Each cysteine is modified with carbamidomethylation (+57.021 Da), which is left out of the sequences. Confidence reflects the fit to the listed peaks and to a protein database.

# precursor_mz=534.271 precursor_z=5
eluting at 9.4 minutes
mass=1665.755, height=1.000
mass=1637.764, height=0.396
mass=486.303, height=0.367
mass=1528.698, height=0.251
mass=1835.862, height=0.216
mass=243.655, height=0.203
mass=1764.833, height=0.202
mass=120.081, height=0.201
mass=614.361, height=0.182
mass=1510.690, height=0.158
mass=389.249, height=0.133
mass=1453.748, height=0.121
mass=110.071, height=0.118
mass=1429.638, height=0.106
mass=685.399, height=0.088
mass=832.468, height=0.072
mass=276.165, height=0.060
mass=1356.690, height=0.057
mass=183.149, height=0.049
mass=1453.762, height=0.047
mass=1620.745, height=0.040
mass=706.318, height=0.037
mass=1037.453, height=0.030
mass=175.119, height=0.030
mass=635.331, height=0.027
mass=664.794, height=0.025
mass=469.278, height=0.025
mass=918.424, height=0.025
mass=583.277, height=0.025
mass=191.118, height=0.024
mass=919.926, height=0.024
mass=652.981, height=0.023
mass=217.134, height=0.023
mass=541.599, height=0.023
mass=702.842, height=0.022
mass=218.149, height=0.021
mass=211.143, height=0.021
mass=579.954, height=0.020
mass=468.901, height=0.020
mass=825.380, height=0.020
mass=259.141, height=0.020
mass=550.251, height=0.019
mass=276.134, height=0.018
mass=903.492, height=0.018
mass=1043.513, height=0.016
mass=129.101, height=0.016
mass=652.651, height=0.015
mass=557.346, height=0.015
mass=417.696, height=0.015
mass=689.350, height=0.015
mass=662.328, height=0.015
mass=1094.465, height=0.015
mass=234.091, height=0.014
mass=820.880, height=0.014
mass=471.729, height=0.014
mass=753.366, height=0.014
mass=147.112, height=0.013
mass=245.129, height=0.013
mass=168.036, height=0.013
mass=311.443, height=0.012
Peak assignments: 1665.755 = b14, 1637.764 = a14, 486.303 = y4, 1528.698 = b13, 1835.862 = b16, 243.655 = y4²⁺, 1764.833 = b15, 120.081 = immonium F, 614.361 = y6, 1510.690 = b13-H2O, 389.249 = y3, 110.071 = immonium H, 1429.638 = b12, 685.399 = y7, 832.468 = y8, 276.165 = y2, 183.149 = PI-CO internal, 706.318 = b12-H2O²⁺, 1037.453 = b8, 175.119 = y1, 664.794 = b11²⁺, 469.278 = y4-NH3, 918.424 = b16²⁺, 211.143 = PI internal, 259.141 = y2-NH3, 276.134 = FAG internal, 903.492 = y9, 557.346 = y5, 1094.465 = b9, 234.091 = a2
Putative IDs:
  CTYRPVMEGPHTVHVAFAGAPITR 0.99
Chemical formula: C118H183N35O32S2; Calculated mass: 2666.3210 Da; Matched intensity: 85%; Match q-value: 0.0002; Precursor neutral mass: 2666.319 Da; Order not shown by the fragments: C1-E8, P10-H11

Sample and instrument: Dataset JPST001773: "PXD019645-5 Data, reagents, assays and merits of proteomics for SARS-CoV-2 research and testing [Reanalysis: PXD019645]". Protein digestion was performed with trypsin. The peptides were measured on Orbitrap Fusion Lumos.